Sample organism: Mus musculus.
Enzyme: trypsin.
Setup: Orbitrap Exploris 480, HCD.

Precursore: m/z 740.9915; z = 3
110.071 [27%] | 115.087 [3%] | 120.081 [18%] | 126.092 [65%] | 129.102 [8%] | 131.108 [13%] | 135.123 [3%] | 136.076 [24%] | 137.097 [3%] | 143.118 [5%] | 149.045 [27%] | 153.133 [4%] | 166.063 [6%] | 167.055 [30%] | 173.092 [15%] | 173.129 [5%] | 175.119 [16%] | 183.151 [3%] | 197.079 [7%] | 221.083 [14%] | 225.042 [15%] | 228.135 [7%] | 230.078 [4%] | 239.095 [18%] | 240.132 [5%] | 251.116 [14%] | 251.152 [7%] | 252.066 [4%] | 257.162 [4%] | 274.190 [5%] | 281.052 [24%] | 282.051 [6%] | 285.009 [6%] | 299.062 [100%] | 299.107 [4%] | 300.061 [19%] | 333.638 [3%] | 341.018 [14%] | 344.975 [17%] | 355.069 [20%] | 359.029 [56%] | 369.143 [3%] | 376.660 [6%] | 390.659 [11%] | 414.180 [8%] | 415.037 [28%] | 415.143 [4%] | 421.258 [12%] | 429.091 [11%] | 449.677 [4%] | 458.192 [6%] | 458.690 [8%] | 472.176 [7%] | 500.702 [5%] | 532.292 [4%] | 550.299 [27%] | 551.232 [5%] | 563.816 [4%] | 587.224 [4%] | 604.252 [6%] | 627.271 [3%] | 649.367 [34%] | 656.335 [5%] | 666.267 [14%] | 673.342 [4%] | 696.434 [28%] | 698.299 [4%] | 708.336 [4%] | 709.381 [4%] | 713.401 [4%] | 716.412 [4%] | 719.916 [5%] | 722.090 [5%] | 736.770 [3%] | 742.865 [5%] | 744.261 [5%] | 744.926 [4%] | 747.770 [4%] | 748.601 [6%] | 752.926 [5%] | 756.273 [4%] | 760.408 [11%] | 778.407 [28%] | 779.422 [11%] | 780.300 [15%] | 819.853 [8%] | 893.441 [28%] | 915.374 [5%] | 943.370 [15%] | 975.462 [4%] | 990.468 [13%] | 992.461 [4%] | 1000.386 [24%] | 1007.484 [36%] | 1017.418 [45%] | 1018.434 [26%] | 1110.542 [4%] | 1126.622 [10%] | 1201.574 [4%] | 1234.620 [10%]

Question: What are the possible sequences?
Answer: [+42.0106]-AHYHDNYGK[+86.0004]NDEVEFVR, probability 99%

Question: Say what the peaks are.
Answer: y1 +R 175.119, y2 +V 274.190, y3 +F 421.258, y4 +E 550.299, y5 +V 649.367, y6 +E 778.407, y7 +D 893.441, y8 +N 1007.484, b2 +[+42.0106]-AH 251.116, b3 +Y 414.180, b4 +H 551.232, b5 +D 666.267, b5^2+ 333.638, b6 +N 780.300, b6^2+ 390.659, b7 +Y 943.370, b8 +G 1000.386, b8^2+ 500.702, y2-NH3 257.162, y4-H2O 532.292, y6-H2O 760.408, y8-NH3 990.468, a7 915.374, int NDEV 458.192, imm(H) 110.071, imm(F) 120.081, imm(Y) 136.076